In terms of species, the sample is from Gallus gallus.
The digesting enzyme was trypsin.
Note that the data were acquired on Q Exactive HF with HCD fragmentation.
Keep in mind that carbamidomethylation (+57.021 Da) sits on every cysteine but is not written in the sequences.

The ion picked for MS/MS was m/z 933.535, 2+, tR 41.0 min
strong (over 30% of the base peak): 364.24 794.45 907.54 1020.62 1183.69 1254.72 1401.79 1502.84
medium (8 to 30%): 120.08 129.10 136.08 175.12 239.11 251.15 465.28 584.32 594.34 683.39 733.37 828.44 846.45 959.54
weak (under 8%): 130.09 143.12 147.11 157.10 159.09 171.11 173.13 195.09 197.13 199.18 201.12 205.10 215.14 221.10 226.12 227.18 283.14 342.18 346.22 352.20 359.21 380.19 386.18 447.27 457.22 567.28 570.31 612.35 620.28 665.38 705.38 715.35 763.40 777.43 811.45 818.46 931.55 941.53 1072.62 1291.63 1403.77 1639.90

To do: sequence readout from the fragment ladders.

The uncharged mass of the precursor at m/z 933.535 (2+) is 1865.055 Da.

y series, C-terminal end first, starting from the mass of water plus a proton (19.018):
y1 175.12: +156.10 = R
y3 359.21: +184.09 = perhaps P + S (order unknown)
y5 584.32: +225.11 = perhaps P + Q (order unknown)
y7 794.45: +210.13 = perhaps L/I + P (order unknown)
y8 907.54: +113.09 = L/I
y9 1020.62: +113.08 = L/I
y10 1183.69: +163.07 = Y
y11 1254.72: +71.03 = A
y12 1401.79: +147.07 = F
y13 1502.84: +101.05 = T
y14 1639.90: +137.06 = H
The last y ion falls 226.16 short of MH+, which corresponds to maybe L/I + L/I

Here is the b series, read from the N-terminus and starting from a proton (1.007):
b2 227.18: +226.17 = maybe L/I + L/I
b3 364.24: +137.06 = H
b4 465.28: +101.04 = T
b5 612.35: +147.07 = F
b6 683.39: +71.04 = A
b7 846.45: +163.06 = Y
b8 959.54: +113.09 = L/I
b9 1072.62: +113.08 = L/I

That gives {226.17}HTFAYLL{210.13}{225.11}{184.09}R; these steps do not settle the rest. I and L are not distinguished.

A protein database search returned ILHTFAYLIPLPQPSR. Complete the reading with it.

226.17 Da is IL, whose residues add up to 226.168.
210.13 Da is PL, whose residues add up to 210.137.
225.11 Da is PQ, whose residues add up to 225.111.
184.09 Da is PS, whose residues add up to 184.085.
Total: 1865.056 Da calculated, 1865.055 Da from the precursor.

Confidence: 99%
Fragment assignments: 794.45 (y7); 1401.79 (y12); 364.24 (b3); 1254.72 (y11); 1502.84 (y13); 1183.69 (y10); 907.54 (y8); 1020.62 (y9); 136.08 (Y immonium); 239.11 (internal-HT); 846.45 (b7); 584.32 (y5); 120.08 (F immonium); 959.54 (b8); 683.39 (b6); 465.28 (b4); 175.12 (y1); 251.15 (internal-LH); 594.34 (b5-H2O); 828.44 (b7-H2O); 359.21 (y3); 447.27 (b4-H2O); 612.35 (b5); 199.18 (a2); 567.28 (y5-NH3); 818.46 (a7); 1072.62 (b9); 346.22 (b3-H2O); 342.18 (y3-NH3); 777.43 (y7-NH3); 457.22 (internal-HTFA); 665.38 (b6-H2O); 226.12 (internal-PQ); 941.53 (b8-H2O); 1639.90 (y14); 221.10 (internal-HT-H2O); 811.45 (y14-H2O++); 386.18 (internal-HTF); 352.20 (internal-LHT); 227.18 (b2); 931.55 (a8)